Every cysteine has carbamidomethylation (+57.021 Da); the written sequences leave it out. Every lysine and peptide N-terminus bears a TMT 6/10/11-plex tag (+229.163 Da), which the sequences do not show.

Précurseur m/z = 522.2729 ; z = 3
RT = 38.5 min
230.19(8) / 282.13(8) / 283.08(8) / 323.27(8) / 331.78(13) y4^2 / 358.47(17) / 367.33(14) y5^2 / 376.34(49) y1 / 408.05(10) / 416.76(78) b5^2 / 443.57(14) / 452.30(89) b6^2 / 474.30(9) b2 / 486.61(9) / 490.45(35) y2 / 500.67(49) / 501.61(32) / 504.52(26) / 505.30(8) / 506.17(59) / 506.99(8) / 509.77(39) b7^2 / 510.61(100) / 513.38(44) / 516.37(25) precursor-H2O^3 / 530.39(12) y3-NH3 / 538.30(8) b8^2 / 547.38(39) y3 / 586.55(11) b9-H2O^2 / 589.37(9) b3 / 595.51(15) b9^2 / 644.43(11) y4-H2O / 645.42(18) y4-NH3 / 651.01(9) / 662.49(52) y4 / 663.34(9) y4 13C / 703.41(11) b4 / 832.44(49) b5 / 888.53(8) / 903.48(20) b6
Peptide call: MLDNEADGNK (confidence 0.99)
PTMs: only the fixed ones | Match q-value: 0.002 | Source protein: Ubiquitin carboxyl-terminal hydrolase 7 (USP7, Q93009) | Residues: 637-646 | Organism: Homo sapiens | Neutral mass: 1563.797 Da | Order taken from the database: M1-L2

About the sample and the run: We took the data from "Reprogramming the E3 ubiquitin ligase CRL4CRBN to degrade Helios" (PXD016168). The origin of the sample is Homo sapiens. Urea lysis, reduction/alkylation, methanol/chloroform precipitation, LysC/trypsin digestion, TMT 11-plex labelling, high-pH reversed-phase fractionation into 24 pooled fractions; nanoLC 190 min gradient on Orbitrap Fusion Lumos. Sample details: run type: fraction series; strain: Jurkat; material: cells; health: T-cell acute lymphoblastic leukemia cell line; time: 4 hours; tmt channels: vehicle (DMSO) x3, ALV1 1 µM, ALV2 1 µM; fraction: 22. Enzymatic digestion was performed using trypsin. MS/MS on Orbitrap Fusion Lumos, fragmentation by CID. Fragment masses are of low resolution, good to about 0.5 m/z.